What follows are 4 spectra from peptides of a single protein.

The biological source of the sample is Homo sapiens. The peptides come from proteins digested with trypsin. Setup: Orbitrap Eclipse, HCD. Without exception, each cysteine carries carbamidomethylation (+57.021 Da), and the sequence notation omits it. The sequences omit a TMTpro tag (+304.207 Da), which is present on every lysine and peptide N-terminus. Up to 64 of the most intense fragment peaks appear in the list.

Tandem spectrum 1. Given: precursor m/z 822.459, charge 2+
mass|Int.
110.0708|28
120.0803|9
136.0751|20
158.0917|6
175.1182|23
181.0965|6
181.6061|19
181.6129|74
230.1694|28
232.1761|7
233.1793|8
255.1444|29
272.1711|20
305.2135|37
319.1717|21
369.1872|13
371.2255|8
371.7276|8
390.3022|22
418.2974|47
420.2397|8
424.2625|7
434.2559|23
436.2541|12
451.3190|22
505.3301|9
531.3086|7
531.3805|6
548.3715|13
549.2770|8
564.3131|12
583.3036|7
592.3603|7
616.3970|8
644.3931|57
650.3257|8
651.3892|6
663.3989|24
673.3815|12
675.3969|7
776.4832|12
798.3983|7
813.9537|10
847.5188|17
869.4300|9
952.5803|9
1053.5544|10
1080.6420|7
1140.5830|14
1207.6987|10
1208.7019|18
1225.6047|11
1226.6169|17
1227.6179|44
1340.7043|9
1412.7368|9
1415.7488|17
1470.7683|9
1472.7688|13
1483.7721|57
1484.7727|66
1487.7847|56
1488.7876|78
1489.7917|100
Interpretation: LSSAIAFTYNPR - 99%
Fragment matches:
m/z 418.2974: b1
m/z 305.2135: intact tag
m/z 255.1444: y2-NH3
m/z 663.3989: b4
m/z 175.1182: y1
m/z 390.3022: a1
m/z 136.0751: imm. Y
m/z 272.1711: y2
m/z 847.5188: b6
m/z 1226.6169: y11
m/z 369.1872: y3-NH3
m/z 776.4832: b5
m/z 120.0803: imm. F
m/z 505.3301: b2
m/z 650.3257: y5
m/z 549.2770: y4
m/z 592.3603: b3
m/z 158.0917: y1-NH3

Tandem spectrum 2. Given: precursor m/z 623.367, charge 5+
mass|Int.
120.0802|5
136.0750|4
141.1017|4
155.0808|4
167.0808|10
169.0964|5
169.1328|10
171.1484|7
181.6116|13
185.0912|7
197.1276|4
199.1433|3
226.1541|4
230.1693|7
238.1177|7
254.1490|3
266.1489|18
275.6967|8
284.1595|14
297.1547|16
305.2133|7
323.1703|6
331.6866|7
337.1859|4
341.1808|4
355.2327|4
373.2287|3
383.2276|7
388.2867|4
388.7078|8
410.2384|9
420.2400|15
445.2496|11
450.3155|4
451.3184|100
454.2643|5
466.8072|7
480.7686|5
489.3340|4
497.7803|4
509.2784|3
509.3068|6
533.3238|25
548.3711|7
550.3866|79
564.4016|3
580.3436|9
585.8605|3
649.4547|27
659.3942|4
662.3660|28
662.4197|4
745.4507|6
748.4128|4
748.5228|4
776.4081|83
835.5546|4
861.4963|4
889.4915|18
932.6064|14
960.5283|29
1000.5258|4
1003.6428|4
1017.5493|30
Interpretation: DLENLAGPVSLSTPAQLVAPSVVVK - 99%
Fragment matches:
m/z 451.3184: y1
m/z 776.4081: b4
m/z 550.3866: y2
m/z 1017.5493: b7
m/z 960.5283: b6
m/z 662.3660: b3
m/z 649.4547: y3
m/z 533.3238: b2
m/z 266.1489: int(PVS-H2O)
m/z 889.4915: b5
m/z 297.1547: int(PAQ)
m/z 420.2400: b1
m/z 932.6064: y6
m/z 284.1595: int(PVS)
m/z 169.1328: int(PV-CO)
m/z 167.0808: int(PS-H2O)
m/z 580.3436: int(PAQLVA)
m/z 410.2384: int(PAQL)
m/z 275.6967: y2++
m/z 171.1484: int(VV-CO)
m/z 185.0912: int(PS)
m/z 383.2276: int(PSVV)
m/z 466.8072: y6++
m/z 305.2133: intact tag
m/z 509.3068: int(PAQLV)
m/z 169.0964: int(PA)
m/z 1003.6428: y7
m/z 861.4963: a5
m/z 748.4128: a4
m/z 748.5228: y4
m/z 141.1017: int(PA-CO)
m/z 835.5546: y5
m/z 197.1276: int(PV)
m/z 155.0808: int(GP)
m/z 1000.5258: b7-NH3
m/z 341.1808: int(GPVS)
m/z 199.1433: int(VV)
m/z 254.1490: int(GPV)

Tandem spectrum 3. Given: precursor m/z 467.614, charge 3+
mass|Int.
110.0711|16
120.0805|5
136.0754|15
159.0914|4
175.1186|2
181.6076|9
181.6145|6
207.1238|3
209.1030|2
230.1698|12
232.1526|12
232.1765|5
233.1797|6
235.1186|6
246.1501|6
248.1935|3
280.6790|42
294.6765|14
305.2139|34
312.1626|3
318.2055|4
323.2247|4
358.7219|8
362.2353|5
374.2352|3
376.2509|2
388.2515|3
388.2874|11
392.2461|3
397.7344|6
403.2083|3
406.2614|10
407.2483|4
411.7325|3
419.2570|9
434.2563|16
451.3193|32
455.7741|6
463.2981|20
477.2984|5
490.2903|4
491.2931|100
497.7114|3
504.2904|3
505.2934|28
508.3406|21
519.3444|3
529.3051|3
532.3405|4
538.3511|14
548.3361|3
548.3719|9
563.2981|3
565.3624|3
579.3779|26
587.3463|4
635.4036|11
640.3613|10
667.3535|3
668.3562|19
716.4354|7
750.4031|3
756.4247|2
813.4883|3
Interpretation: WPPHAGK - 99%
Fragment matches:
m/z 491.2931: b1
m/z 305.2139: intact tag
m/z 451.3193: y1
m/z 579.3779: y3
m/z 508.3406: y2
m/z 463.2981: a1
m/z 110.0711: imm. H
m/z 358.7219: y4++
m/z 716.4354: y4
m/z 455.7741: y6++
m/z 407.2483: y5++
m/z 159.0914: imm. W
m/z 403.2083: int(PPHA)
m/z 813.4883: y5
m/z 411.7325: b4++

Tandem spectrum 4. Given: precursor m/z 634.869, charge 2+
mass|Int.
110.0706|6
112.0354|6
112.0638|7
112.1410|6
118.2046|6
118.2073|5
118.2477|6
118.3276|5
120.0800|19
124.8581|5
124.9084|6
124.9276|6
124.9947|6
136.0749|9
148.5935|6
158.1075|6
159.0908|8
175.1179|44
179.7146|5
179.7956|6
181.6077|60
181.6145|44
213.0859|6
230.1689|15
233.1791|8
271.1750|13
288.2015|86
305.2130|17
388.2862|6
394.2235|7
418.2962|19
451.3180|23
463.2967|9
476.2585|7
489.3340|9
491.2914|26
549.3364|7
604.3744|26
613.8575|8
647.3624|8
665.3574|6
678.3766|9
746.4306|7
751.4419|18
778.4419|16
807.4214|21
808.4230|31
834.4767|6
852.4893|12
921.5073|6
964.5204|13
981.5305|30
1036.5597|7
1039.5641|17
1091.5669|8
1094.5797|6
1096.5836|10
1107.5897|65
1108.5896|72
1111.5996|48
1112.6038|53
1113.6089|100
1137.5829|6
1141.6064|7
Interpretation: WLFTEIR - 99%
Fragment matches:
m/z 288.2015: y2
m/z 175.1179: y1
m/z 981.5305: b5
m/z 491.2914: b1
m/z 604.3744: b2
m/z 120.0800: imm. F
m/z 751.4419: b3
m/z 305.2130: intact tag
m/z 778.4419: y6
m/z 271.1750: y2-NH3
m/z 852.4893: b4
m/z 463.2967: a1
m/z 159.0908: imm. W
m/z 665.3574: y5
m/z 834.4767: b4-H2O

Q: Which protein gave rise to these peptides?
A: Lipopolysaccharide-responsive and beige-like anchor protein (LRBA, P50851).